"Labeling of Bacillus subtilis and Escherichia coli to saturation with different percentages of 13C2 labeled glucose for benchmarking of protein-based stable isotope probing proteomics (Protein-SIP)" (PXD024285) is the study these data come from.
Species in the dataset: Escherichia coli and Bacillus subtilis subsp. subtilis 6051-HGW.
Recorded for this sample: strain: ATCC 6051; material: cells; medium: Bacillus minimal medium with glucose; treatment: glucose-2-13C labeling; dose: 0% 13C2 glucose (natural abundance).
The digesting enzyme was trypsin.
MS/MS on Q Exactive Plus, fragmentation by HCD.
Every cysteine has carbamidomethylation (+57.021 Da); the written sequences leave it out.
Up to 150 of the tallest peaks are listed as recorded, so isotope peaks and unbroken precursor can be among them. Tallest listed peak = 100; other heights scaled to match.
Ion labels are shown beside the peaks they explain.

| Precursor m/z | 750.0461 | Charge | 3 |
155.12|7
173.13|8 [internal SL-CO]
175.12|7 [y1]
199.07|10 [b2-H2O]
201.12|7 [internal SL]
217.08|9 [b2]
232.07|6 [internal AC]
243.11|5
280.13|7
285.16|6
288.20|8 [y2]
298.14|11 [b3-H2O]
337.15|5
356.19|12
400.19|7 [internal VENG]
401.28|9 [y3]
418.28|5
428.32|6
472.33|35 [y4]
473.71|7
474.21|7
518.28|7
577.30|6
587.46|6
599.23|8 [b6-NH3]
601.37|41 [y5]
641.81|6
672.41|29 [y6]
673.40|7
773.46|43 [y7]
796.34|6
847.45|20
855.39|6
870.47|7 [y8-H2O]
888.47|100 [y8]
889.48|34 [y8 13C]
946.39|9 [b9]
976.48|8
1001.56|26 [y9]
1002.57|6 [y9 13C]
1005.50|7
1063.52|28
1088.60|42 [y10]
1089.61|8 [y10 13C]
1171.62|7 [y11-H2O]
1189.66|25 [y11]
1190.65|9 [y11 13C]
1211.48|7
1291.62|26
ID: ESVENGVACLTSLDTAEAILR, firm, 99%
Molecular formula: C93H158N26O36S
Calculated mass: 2247.1053 Da
Precursor error: +5.0 ppm
Intensity explained: 71%
Bonds covered: 13 of 20
Measured neutral mass: 2247.116 Da